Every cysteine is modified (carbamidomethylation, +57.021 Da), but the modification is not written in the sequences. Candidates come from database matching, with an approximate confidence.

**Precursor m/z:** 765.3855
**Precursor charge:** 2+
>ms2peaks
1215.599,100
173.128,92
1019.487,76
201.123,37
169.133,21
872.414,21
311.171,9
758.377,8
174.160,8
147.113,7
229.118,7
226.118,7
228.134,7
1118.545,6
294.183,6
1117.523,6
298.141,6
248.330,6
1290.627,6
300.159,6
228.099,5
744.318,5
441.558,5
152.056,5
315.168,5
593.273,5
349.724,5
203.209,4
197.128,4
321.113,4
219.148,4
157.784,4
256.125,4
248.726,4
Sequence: SLNPVFNESFTFK
ID confidence: firm, 99%
Mods: none
Elemental formula: C72H104N16O21
Neutral mass: 1528.756 Da
Residues the ladder does not order: S1-L2, E8-T11
Assigned peaks:
1215.599	y10
173.128	a2
1019.487	y8
201.123	b2
169.133	PV-CO internal
872.414	y7
311.171	NPV internal
758.377	y6
147.113	y1
228.134	LN internal
1118.545	y9
294.183	y2
1117.523	b10-H2O
298.141	b3-NH3
315.168	b3
197.128	PV internal

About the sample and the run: Sample source (organism): Caenorhabditis elegans. Sample conditions: material: whole worm lysate, RNA bait pulldown; time: gravid adult; medium: NGM plates with E. coli HB101. Digestion protease: trypsin. Instrument of acquisition: Q Exactive. Charge deconvolution was applied to those fragments whose charge was readable.